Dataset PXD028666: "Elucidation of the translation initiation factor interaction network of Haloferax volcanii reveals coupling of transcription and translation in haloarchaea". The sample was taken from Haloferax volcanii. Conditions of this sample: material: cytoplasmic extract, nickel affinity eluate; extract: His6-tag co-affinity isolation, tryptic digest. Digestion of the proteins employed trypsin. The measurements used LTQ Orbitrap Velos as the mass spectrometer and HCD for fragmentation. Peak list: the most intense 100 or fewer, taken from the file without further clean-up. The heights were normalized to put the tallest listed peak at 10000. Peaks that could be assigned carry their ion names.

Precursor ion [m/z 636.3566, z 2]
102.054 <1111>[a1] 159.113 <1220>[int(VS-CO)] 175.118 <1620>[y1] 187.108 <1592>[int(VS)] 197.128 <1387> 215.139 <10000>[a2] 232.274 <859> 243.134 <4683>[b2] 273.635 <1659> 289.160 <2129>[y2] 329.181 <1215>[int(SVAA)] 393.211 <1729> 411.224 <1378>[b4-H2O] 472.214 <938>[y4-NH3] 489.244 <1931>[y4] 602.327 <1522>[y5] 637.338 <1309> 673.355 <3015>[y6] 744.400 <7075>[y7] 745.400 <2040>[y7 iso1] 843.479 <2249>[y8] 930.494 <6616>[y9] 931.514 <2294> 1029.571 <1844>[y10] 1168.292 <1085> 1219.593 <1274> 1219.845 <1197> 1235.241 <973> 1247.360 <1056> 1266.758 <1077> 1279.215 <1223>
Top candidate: ELVSVAALAENR [probable]
Calculated monoisotopic mass: 1270.6881 Da
Matched intensity: 75%
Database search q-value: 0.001
Protein match: Dihydrofolate reductase HdrA (hdrA, P15093)
Protein's organism: Haloferax volcanii
Precursor neutral mass: 1270.699 Da
Residues the ladder does not order: E1-L2, A9-E10